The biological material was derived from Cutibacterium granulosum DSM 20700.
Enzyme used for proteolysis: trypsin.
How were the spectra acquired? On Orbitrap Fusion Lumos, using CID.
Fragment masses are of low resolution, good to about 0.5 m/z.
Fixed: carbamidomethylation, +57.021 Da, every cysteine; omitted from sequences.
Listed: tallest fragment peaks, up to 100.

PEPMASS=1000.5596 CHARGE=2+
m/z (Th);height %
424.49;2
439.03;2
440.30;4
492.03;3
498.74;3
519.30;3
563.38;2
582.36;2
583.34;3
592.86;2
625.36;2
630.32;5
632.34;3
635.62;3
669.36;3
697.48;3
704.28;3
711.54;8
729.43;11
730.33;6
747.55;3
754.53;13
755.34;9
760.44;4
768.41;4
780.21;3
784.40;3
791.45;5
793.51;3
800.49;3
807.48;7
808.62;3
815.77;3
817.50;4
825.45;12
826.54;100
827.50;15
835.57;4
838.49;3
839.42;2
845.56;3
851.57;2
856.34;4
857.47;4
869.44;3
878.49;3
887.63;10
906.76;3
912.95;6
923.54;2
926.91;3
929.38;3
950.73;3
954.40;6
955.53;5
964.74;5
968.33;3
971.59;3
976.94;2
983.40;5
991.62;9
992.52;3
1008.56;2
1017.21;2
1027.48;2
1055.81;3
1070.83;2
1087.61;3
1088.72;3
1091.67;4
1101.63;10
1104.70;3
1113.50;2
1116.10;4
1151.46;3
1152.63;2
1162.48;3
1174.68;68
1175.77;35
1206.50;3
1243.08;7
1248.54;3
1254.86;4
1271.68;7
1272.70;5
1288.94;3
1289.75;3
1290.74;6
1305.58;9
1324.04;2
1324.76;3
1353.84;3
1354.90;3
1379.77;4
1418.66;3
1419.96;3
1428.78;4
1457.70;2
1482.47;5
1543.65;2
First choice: LLSQLRDPLFGLGAASWR
Confidence: 0.99
Modifications: none
Formula: C92H146N26O24
Calculated monoisotopic mass: 1999.1003 Da
Precursor error: +2.2 ppm
Matched intensity: 47%
Bonds covered: 8 of 17
Measured neutral mass: 1999.105 Da
Labelled peaks: y4 at 519.30, y6-NH3 at 630.32, b6 at 711.54, y7 at 760.44, y8-NH3 at 800.49, y8 at 817.50, b7 at 826.54, b7 isotope at 827.50, y16++ at 887.63, b8 at 923.54, precursor-H2O++ at 991.62, y11 at 1174.68, y11 isotope at 1175.77, y12-H2O at 1271.68, b12 at 1353.84, b12 isotope at 1354.90, y13-NH3 at 1428.78